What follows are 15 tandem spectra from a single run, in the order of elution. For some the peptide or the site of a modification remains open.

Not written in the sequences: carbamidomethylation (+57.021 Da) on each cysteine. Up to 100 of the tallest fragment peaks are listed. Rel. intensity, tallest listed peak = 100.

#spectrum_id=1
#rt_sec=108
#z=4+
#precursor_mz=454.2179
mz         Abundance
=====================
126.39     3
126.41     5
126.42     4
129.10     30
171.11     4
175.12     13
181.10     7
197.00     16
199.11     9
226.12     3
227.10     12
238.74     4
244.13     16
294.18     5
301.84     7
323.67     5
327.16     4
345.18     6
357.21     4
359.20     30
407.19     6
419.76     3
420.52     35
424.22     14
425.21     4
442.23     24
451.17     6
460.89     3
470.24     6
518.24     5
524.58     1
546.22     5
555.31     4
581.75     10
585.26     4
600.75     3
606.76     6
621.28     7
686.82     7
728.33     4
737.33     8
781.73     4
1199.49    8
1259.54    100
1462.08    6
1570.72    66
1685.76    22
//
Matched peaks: y1 +R (175.12), y3 +PS (359.20), y9^2+ (546.22), y10^2+ +A (581.75), y11 +P (1259.54), y11^3+ (420.52), y12^2+ +L (686.82), y13^2+ +T (737.33), y14 +P (1570.72), y15 +D (1685.76), b2 +KD (244.13), b4 +PT (442.23), b5 +L (555.31), b13^2+ (728.33), b14^3+ +P (518.24), y4-18 (470.24), y5-17 (585.26), y11-18^2+ (621.28), b2-18 (226.12), b2-17 (227.10), b4-18 (424.22), b4-17 (425.21), int(PT-28) (171.11), int(PT-18) (181.10), int(PT) (199.11)
Peptide: KDPTLPAKEHGNEPSR with a calcium ion in place of two protons (+37.947 Da); the site is not settled
Confidence: 0.90
Protein's organism: Sordaria macrospora

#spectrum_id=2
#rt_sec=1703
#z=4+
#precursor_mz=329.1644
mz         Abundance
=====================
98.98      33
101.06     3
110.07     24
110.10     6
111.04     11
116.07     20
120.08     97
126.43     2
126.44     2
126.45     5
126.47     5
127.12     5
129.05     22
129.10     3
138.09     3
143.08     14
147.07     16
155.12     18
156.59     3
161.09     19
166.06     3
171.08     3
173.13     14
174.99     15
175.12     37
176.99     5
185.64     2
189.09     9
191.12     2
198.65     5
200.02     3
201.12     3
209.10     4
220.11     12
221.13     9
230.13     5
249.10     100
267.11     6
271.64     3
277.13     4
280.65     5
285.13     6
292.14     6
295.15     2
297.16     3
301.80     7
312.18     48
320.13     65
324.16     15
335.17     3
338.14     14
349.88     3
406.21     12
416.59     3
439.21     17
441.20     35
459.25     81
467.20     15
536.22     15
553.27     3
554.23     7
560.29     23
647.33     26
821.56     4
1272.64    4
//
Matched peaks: -
Peptide: no reliable match

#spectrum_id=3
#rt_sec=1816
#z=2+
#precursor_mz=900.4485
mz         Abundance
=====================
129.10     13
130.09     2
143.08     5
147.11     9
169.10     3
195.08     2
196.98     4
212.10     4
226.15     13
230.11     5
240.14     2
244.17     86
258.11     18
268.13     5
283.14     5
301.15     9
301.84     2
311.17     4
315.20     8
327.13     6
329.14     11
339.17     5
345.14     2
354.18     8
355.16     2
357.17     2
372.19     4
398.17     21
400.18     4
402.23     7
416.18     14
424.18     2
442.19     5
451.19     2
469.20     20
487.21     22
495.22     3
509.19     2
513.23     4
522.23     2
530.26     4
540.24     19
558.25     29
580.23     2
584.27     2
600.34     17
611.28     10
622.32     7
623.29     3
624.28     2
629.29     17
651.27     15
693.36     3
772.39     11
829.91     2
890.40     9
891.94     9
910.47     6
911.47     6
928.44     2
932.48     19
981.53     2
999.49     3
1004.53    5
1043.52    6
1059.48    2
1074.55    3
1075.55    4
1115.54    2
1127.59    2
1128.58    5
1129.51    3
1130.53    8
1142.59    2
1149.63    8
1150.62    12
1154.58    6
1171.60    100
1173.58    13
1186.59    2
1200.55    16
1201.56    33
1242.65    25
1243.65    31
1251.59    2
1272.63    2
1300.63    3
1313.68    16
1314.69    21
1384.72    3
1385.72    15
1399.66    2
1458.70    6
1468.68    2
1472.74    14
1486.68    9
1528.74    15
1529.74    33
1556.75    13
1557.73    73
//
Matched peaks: -
Peptide: not identified

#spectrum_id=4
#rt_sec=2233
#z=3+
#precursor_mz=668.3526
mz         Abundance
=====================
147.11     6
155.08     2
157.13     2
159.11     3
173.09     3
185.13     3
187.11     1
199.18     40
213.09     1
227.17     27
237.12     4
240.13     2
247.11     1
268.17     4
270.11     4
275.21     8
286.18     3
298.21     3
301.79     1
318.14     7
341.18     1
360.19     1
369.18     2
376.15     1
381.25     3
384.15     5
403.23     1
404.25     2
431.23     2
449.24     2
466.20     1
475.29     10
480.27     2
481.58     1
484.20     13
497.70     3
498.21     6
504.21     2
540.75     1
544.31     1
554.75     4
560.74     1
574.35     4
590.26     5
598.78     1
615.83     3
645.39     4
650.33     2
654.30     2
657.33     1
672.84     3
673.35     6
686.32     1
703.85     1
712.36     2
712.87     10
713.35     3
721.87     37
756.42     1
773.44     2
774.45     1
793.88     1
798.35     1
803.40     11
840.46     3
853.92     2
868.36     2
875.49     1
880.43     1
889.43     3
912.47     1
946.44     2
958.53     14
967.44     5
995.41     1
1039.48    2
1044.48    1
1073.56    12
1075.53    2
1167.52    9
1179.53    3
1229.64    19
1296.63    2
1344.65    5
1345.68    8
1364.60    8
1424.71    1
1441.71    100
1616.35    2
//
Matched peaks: y1 +K (147.11), y2 +K (275.21), y3 +E (404.25), y4 +A (475.29), y5 +V (574.35), y6 +A (645.39), y7 +Q (773.44), y9 +GQ (958.53), y10 +D (1073.56), y12 +GV (1229.64), y13 +N(+0.98) (1344.65), y13^2+ (672.84), y14 +P (1441.71), b2 +LL (227.17), b3 +A (298.21), y7-17 (756.42), y14-17 (1424.71), y14-18^2+ (712.36), y15-18^2+ (793.88), y17-17^2+ (880.43), b4-18 (381.25), b5-18 (544.31), b9-18 (912.47), a2 (199.18), int(AT-18) (155.08), int(LA-28) (157.13), int(AT) (173.09), int(LA) (185.13), int(PN(+0.98)) (213.09), int(LAT-18) (268.17), int(PN(+0.98)G) (270.11), int(LAT) (286.18), int(PN(+0.98)GV) (369.18), int(YPN(+0.98)) (376.15), int(LATY) (449.24), int(PN(+0.98)GVD) (484.20)
Peptide: LLATYPN(+0.98)GVDGQQAVAEKK
Confidence: 0.90
Molecular formula: C88H143N23O30
Explained intensity: 62%
Protein's organism: Sordaria macrospora

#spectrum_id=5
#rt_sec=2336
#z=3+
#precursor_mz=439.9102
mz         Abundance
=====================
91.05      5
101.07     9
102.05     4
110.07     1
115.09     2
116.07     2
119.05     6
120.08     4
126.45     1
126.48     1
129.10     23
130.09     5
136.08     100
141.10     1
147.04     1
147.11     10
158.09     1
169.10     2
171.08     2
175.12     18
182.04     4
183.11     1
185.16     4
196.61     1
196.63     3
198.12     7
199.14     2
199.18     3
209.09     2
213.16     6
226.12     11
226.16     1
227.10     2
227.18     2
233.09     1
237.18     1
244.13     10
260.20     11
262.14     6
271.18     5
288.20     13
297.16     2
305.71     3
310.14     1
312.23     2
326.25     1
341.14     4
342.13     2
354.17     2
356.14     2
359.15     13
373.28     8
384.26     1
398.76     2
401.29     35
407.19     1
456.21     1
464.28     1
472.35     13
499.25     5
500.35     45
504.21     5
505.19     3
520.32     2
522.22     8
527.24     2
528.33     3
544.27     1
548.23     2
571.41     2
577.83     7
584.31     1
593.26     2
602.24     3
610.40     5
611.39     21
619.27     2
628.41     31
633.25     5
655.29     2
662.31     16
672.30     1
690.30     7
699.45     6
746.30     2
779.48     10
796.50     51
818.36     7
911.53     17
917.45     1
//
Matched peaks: y1 +R (175.12), y2 +L (288.20), y3 +L (401.29), y4 +V (500.35), y5 +Q (628.41), y6 +A (699.45), y7 +P (796.50), y7^2+ (398.76), y8 +D (911.53), y9^2+ +K (520.32), y10^2+ +N(+0.98) (577.83), b3 +YN(+0.98)K (407.19), b4 +D (522.22), b5 +P (619.27), b5^2+ (310.14), b6 +A (690.30), b7 +Q (818.36), b8 +V (917.45), y1-17 (158.09), y2-17 (271.18), y3-17 (384.26), y5-17 (611.39), y7-17 (779.48), b4-18 (504.21), b4-17 (505.19), b5-17 (602.24), b6-18 (672.30), a6 (662.31), int(PA-28) (141.10), int(PA) (169.10), int(VL-28) (185.16), int(LL-28) (199.18), int(VL) (213.16), int(LL) (227.18), int(N(+0.98)K) (244.13), int(PAQ) (297.16), int(VLL) (326.25), int(N(+0.98)KD) (359.15), int(N(+0.98)KDP) (456.21), immonium Q (101.07), immonium Y (136.08)
Peptide: YN(+0.98)KDPAQVLLR
Confidence: 0.99
Molecular formula: C59H96N16O18
Explained intensity: 72%
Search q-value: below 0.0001
Protein's organism: Sordaria macrospora

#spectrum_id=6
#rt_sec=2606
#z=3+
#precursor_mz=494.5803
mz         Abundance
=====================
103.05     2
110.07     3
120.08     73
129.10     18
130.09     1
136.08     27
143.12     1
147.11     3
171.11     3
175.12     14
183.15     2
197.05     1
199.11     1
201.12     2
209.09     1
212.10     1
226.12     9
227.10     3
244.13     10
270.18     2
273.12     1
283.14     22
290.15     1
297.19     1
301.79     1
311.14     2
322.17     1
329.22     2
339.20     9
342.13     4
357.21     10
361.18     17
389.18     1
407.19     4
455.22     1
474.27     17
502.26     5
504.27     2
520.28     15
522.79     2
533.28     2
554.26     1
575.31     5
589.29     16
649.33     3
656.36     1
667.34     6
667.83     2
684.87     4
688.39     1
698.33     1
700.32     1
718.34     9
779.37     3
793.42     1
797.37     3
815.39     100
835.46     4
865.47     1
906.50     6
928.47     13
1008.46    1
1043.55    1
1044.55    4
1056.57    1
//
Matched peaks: y1 +R (175.12), y2 +D (290.15), y3 +A (361.18), y4 +I (474.27), y5 +D (589.29), y6 +E (718.34), y7 +P (815.39), y8 +L (928.47), y9 +K (1056.57), y11^2+ +YD (667.83), b2 +FY (311.14), b4 +DK (554.26), b5 +L (667.34), b8 +PED (1008.46), y2-17 (273.12), y6-18 (700.32), y7-18 (797.37), y9-17^2+ (520.28), b5-18 (649.33), a2 (283.14), int(PE-28) (199.11), int(PE-18) (209.09), int(PE) (227.10), int(DK) (244.13), int(PED) (342.13), int(DKL) (357.21), int(YDK) (407.19), int(LPED) (455.22), immonium F (120.08), immonium Y (136.08)
Peptide: FYDKLPEDIADR
Confidence: 0.99
Molecular formula: C67H100N16O22
Explained intensity: 78%
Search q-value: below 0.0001
Protein's organism: Sordaria macrospora
Cleavage: one end was not made by the enzyme

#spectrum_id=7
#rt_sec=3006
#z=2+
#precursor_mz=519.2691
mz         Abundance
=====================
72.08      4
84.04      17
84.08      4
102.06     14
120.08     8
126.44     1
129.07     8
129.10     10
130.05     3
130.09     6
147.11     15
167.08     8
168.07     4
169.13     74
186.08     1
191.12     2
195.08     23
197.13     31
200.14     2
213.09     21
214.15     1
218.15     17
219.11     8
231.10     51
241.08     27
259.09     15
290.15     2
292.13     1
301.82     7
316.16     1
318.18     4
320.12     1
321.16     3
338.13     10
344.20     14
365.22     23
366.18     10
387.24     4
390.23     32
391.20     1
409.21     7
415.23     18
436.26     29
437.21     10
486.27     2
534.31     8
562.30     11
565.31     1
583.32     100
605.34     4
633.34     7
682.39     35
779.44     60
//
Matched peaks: y1 +K (147.11), y2 +A (218.15), y3 +F (365.22), y4 +A (436.26), y5 +F (583.32), y6 +V (682.39), y7 +P (779.44), y7^2+ (390.23), b2 +EE (259.09), y1-18 (129.10), y1-17 (130.09), y2-18 (200.14), b2-18 (241.08), b3-18 (338.13), a1 (102.06), a2 (231.10), int(PV-28) (169.13), int(FA-28) (191.12), int(PV) (197.13), int(FA) (219.11), int(AFA) (290.15), int(VFA) (318.18), int(PVF) (344.20), int(FAF) (366.18), int(PVFA) (415.23), int(PVFAF) (562.30), int(PVFAFA) (633.34), immonium V (72.08), immonium E-18 (84.04), immonium K-17 (84.08), immonium F (120.08)
Peptide: EEPVFAFAK
Confidence: 0.99
Molecular formula: C50H72N10O14
Explained intensity: 85%
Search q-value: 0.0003
Protein's organism: Sordaria macrospora
Cleavage: one end was not made by the enzyme

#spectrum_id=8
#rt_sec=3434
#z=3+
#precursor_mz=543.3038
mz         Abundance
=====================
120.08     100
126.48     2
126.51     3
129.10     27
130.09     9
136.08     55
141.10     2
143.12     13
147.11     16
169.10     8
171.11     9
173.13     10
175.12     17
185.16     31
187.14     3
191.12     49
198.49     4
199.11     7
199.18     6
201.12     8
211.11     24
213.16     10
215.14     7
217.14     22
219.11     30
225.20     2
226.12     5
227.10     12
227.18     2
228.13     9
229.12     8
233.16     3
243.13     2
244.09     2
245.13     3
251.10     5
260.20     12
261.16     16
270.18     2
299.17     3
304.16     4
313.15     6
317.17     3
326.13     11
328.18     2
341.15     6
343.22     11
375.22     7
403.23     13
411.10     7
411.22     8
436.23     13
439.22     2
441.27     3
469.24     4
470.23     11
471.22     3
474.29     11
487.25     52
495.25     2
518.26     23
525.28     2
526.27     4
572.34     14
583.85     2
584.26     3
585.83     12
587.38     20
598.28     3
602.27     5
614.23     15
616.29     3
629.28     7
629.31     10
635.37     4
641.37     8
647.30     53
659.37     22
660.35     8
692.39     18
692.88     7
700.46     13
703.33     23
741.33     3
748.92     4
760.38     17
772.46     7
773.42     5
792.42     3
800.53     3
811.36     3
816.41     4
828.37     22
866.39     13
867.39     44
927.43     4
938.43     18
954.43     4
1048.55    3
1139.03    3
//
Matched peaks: y1 +K (147.11), y2 +L (260.20), y3 +D (375.22), y4 +V (474.29), y5 +I (587.38), y6 +I (700.46), y13^2+ (692.39), b6 (602.27), b8 +PE (828.37), b9 +V (927.43), y1-18 (129.10), y1-17 (130.09), y11-17^2+ (583.85), b2-18 (226.12), b2-17 (227.10), b6-18 (584.26)
Peptide: KDEAASPEVIIVDLK via the M+1 peak
Confidence: 0.90
Molecular formula: C72H123N17O25
Explained intensity: 16%
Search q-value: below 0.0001
Protein's organism: Sordaria macrospora

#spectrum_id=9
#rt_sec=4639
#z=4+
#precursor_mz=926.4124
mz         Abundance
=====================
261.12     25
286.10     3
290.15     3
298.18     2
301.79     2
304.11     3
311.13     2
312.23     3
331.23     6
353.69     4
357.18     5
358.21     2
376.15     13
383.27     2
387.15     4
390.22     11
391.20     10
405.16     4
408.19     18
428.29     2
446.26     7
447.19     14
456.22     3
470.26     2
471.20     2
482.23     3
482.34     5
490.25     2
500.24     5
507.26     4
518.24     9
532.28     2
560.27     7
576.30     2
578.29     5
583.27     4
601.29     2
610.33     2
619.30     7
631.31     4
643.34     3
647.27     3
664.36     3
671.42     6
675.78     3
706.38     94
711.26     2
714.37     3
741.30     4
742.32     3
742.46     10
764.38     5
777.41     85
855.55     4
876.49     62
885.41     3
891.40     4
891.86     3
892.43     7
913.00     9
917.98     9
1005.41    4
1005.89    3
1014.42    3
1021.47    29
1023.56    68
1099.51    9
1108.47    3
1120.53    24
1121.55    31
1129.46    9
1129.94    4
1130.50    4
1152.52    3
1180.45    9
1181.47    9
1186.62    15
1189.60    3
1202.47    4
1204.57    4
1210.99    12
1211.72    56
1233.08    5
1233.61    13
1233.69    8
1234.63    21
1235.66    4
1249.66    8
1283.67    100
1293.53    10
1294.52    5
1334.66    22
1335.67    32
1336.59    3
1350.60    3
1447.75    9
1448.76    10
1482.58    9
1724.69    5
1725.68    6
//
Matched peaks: y3 +ALK (331.23), y4 +D (446.26), y6 +PY (706.38), y6^2+ (353.69), y7 +A (777.41), y8 +V (876.49), y9 +F (1023.56), y10 +Y (1186.62), y11 +P (1283.67), b14^2+ (741.30), b16 +GW (1724.69), int(PYD) (376.15), int(PYF) (408.19), int(APYD) (447.19), int(PYFV) (507.26), int(PYDAL) (560.27), int(PYFVA) (578.29)
Peptide: ACTDRGCNTGALGM(+15.99)GWGSGTTEYPYFVAPYDALK
Confidence: 0.85
Molecular formula: C161H236N42O53S3
Explained intensity: 46%
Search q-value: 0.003
Protein's organism: Sordaria macrospora
Cleavage: one end was not made by the enzyme

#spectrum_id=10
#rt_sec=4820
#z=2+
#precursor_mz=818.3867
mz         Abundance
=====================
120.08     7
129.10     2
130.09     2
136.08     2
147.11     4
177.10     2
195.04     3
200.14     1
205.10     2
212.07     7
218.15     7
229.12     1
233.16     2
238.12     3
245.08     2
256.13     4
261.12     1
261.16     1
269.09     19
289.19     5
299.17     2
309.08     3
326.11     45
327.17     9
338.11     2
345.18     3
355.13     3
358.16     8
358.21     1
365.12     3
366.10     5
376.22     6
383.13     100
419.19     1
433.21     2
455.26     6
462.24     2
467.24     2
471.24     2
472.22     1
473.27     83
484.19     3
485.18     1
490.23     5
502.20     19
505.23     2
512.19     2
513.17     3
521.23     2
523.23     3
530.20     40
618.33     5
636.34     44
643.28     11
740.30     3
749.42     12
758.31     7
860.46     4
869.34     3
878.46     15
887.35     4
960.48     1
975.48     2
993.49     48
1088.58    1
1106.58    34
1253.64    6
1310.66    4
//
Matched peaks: y1 +K (147.11), y2 +A (218.15), y3 +A (289.19), y4 +S (376.22), y5 +P (473.27), y6 +Y (636.34), y7 +I (749.42), y8 +E (878.46), y9 +D (993.49), y10 +L (1106.58), y11 +F (1253.64), y12 +G (1310.66), b2 +N(-17.03)N (212.07), b3 +G (269.09), b4 +G (326.11), b5 +G (383.13), b6 +F (530.20), b7 +L (643.28), b8 +D (758.31), b9 +E (887.35), y1-18 (129.10), y1-17 (130.09), y2-18 (200.14), y4-18 (358.21), y5-18 (455.26), y6-18 (618.33), y8-18 (860.46), y9-18 (975.48), b2-17 (195.04), b4-17 (309.08), b5-18 (365.12), b5-17 (366.10), b6-18 (512.19), b6-17 (513.17), b8-18 (740.30), b9-18 (869.34), a5 (355.13), a6 (502.20), int(GF-28) (177.10), int(GF) (205.10), int(LD) (229.12), int(FL-28) (233.16), int(PSA-18) (238.12), int(DE) (245.08), int(PSA) (256.13), int(YP) (261.12), int(FL) (261.16), int(PSAA) (327.17), int(LDE) (358.16), int(YPSA) (419.19), int(GFLD) (433.21), int(LDEI) (471.24), int(FLDE) (505.23), int(DEIY) (521.23), immonium Y (136.08)
Peptide: N(-17.03)NGGGFLDEIYPSAAK
Confidence: 0.35
Alternative assignments: NN(-17.03)GGGFLDEIYPSAAK (0.35)
The fragments leave the site open.

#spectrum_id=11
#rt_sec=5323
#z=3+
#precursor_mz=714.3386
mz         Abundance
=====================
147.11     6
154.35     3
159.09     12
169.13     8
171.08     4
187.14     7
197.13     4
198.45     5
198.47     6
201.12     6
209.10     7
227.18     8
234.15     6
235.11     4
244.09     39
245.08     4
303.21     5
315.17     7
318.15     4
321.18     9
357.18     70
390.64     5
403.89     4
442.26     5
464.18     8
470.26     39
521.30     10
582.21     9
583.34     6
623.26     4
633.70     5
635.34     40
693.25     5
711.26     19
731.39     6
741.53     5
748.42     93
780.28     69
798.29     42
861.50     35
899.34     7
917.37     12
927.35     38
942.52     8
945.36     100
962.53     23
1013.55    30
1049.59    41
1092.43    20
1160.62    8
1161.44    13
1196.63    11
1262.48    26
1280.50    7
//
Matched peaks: y1 +K (147.11), y2 +S (234.15), y3 +S (321.18), y5 +SL (521.30), y6 +N (635.34), y7 +L (748.42), y8 +I (861.50), y10 +ST (1049.59), y11 +F (1196.63), b2 +HA (209.10), b5 +EED (582.21), b6 +E (711.26), b7 +S (798.29), b8 +F (945.36), b9 +F (1092.43), b11 +ST (1280.50), y7-17 (731.39), b6-18 (693.25), b7-18 (780.28), b7-18^2+ (390.64), b8-18 (927.35), b8-18^2+ (464.18), b10-18 (1161.44), b11-18 (1262.48), a8 (917.37), int(SL) (201.12), int(IL) (227.18), int(SF) (235.11), int(ED) (245.08), int(LNS) (315.17)
Peptide: HAEEDESFFSTILNSLSSK
Confidence: 0.99
Molecular formula: C93H141N23O35
Explained intensity: 68%
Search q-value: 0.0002
Protein's organism: Sordaria macrospora
Cleavage: one end was not made by the enzyme

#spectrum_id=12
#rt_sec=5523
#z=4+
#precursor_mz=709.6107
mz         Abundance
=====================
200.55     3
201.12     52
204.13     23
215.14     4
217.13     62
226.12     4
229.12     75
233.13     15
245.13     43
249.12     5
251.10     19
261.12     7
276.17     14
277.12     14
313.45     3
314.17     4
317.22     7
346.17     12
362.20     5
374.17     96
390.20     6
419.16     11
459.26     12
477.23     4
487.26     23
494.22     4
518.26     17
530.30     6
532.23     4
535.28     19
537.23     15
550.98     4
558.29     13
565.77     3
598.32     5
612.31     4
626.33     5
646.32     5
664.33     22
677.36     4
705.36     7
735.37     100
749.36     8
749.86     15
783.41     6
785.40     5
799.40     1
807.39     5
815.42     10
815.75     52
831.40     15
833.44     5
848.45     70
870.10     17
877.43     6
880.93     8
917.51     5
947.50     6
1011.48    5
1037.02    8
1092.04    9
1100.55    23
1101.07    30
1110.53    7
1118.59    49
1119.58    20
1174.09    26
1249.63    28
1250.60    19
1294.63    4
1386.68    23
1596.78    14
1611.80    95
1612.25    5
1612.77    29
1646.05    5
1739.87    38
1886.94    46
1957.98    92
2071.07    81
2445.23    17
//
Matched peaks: y2 +GK (204.13), y3 +L (317.22), y4 +W(+31.99) (535.28), y5 +E (664.33), y6 +A (735.37), y7 +L (848.45), y10 +GNV (1118.59), y11 +M (1249.63), y12 +H (1386.68), y14 +PQ (1611.80), y15 +K (1739.87), y16 +F (1886.94), y17 +A (1957.98), y18 +I (2071.07), y19^2+ +E (1100.55), y20^2+ +F (1174.09), y21^3+ +P (815.42), b2 +LD (229.12), y4-17 (518.26), y5-18 (646.32), y13-17^2+ (749.36), y19-17^2+ (1092.04), b3-18 (374.17), b13-17^2+ (785.40), a2 (201.12), p-17^4+ (705.36), int(PF-28) (217.13), int(PQ) (226.12), int(YP-28) (233.13), int(PF) (245.13), int(FE-28) (249.12), int(YP) (261.12), int(FK) (276.17), int(FE) (277.12), int(EIA) (314.17), int(FEI) (390.20), int(AEW(+31.99)) (419.16), int(PQHM) (494.22), int(YPFE) (537.23), int(PFEIA) (558.29)
Peptide: LDYPFEIAFKPQHMGNVLAEW(+31.99)LGK
Confidence: 0.90
Molecular formula: C133H195N31O36S
Explained intensity: 75%
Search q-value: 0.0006
Protein's organism: Sordaria macrospora

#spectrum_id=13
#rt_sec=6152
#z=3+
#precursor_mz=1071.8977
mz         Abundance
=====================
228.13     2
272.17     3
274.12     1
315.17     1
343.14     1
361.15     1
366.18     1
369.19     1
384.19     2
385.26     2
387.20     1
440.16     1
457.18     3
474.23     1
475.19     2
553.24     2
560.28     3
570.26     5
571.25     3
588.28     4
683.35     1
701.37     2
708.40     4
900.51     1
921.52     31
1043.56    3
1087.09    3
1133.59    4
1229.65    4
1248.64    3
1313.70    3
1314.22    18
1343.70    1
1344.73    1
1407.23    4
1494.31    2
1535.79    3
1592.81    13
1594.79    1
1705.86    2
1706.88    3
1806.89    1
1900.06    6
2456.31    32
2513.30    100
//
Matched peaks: y2 +PR (272.17), y3 +I (385.26), y6 +PPE (708.40), y9 +GGV (921.52), y11 +PN(+0.98) (1133.59), y18 (1900.06), y19^2+ +W (1043.56), y20^2+ +S (1087.09), y22 +PW (2456.31), y23 +G (2513.30), y24^2+ +I (1313.70), b2 +IN (228.13), b3 +S (315.17), b5 +SW (588.28), b6 +I (701.37), y12-17 (1229.65), y23-17^2+ (1248.64), b4-18 (384.19), b5-18 (570.26), b5-17 (571.25), b6-18 (683.35), a5 (560.28), int(SW) (274.12), int(SSW-18) (343.14), int(SSW) (361.15), int(SWI-18) (369.19), int(SWI) (387.20), int(NSSW) (475.19)
Peptide: INSSWIGPWSWTSIVRPIPN(+0.98)GGVPPEIPR
Confidence: 0.90
Molecular formula: C150H225N39O40
Explained intensity: 79%
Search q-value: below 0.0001
Protein's organism: Sordaria macrospora

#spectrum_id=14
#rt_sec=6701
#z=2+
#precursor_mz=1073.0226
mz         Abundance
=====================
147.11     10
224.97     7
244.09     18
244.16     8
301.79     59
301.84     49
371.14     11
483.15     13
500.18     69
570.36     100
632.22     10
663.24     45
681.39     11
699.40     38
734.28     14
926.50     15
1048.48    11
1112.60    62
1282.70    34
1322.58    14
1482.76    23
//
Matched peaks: y1 +K (147.11), y5 (570.36), y6 +E (699.40), y9 +WNI (1112.60), y11 +GI (1282.70), b3 +CIN(-17.03) (371.14), b4 +E (500.18), b5 +Y (663.24), b6 +A (734.28), y6-18 (681.39), b4-17 (483.15)
Peptide: CIN(-17.03)EYAEGIWNIEPLNVK
Confidence: 0.75

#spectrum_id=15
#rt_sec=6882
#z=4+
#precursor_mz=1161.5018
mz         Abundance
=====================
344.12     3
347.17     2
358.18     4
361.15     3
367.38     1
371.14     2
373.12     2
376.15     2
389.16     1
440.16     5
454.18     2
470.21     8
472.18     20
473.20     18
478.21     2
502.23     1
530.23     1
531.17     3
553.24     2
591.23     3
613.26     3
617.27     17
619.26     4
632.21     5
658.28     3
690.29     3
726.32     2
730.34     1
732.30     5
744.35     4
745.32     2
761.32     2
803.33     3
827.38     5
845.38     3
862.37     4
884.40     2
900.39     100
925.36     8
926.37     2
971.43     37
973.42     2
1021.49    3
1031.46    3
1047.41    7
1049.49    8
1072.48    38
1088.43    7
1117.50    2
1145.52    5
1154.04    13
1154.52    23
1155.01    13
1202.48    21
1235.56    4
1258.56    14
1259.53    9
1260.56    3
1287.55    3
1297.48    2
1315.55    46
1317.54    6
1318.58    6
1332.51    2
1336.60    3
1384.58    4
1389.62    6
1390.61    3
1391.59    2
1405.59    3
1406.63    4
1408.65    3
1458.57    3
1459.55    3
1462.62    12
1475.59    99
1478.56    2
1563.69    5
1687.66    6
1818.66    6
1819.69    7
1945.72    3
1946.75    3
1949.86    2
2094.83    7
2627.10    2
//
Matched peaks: y3 +CYK (470.21), y4 +F (617.27), y5 +D (732.30), y6 +A (803.33), y7 +P (900.39), y8 +A (971.43), y9 +T (1072.48), y10 +W (1258.56), y12 +GF (1462.62), y13 +T (1563.69), y17 (1949.86), y20^2+ +PPY (1154.04), b3 +CVQ(-17.03) (371.14), b4 +C (531.17), b8 (925.36), b9 +Y (1088.43), b10 +N (1202.48), b11 +L (1315.55), b11^2+ (658.28), b12 +C (1475.59), b14 +PD (1687.66), b16 +MQ (1946.75), b17^2+ +F (1047.41), y20-17^2+ (1145.52), b8-18^2+ (454.18), b12-17 (1458.57), int(QFA) (347.17), int(PPY) (358.18), int(CLS) (361.15), int(CPD) (373.12), int(PYD) (376.15), int(Q(-17.03)CLS) (472.18), int(PPYD) (473.20), int(MQFA) (478.21), int(PPYDG) (530.23), int(PDMQF) (619.26), int(PDMQFA) (690.29)
Peptide: CVQ(-17.03)CLSGHYNLCPDMQFAATPPYDGTLTGFWTAPADFCYK
Confidence: 0.70

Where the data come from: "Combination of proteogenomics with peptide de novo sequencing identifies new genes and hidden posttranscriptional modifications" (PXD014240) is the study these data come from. Material from Sordaria macrospora was analysed. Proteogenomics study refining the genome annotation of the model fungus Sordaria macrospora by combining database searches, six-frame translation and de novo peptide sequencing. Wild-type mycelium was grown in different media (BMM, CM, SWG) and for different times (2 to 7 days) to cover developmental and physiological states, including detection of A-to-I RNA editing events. Proteins were subjected to digestion with trypsin.